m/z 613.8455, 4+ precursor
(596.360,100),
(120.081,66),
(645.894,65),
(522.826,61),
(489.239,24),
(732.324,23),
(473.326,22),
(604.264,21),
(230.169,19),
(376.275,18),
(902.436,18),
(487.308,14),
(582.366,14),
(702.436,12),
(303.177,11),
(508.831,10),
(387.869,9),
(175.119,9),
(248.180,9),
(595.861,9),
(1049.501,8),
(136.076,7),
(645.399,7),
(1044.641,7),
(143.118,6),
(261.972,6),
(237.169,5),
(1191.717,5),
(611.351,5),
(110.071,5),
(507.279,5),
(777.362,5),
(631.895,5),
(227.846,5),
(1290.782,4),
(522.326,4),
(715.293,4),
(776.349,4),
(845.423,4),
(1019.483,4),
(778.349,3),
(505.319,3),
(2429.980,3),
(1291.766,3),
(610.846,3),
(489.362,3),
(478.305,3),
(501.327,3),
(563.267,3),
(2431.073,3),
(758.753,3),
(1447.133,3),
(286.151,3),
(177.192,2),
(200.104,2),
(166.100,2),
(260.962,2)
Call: (tmt)-K(tmt)VEGTAFVIFGIQDGEQR
P(correct): 99%
PTMs: a TMT 6/10/11-plex tag on the N-terminus and a TMT 6/10/11-plex tag on K1
Elemental formula: C105[13C]8H180N26[15N]2O32
Calculated monoisotopic mass: 2451.3528 Da
Precursor error: +0.1 ppm
Cleavages seen: 11 of 17
Precursor neutral mass: 2451.353 Da
Residues whose order the peaks leave open: K1-T5, G11-I12, G15-E16
Peak identities: Imm-F (120.081), y1 (175.119), whole tag (230.169), y2-17 (286.151), y2 (303.177), b5-18^2+ (478.305), b5^2+ (487.308), y4 (489.239), b6^2+ (522.826), b7^2+ (596.360), y5 (604.264), b8^2+ (645.894), b9^2+ (702.436), y6-17 (715.293), y6 (732.324), y8 (902.436), b6 (1044.641), y9 (1049.501), b7 (1191.717), b8 (1290.782)

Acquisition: This sample is of Homo sapiens origin. The study characterizes the vitreous proteome and phosphoproteome of patients with idiopathic epiretinal membrane, compared with patients with idiopathic macular hole as controls, to find fibrosis-related biomarkers and therapeutic targets. Samples were TMT-labelled and pooled, with parallel reaction monitoring used for verification. The sample: material: vitreous humor. Proteins were cut into peptides with trypsin. Tandem mass spectra were obtained on Orbitrap Exploris 480 by means of HCD fragmentation.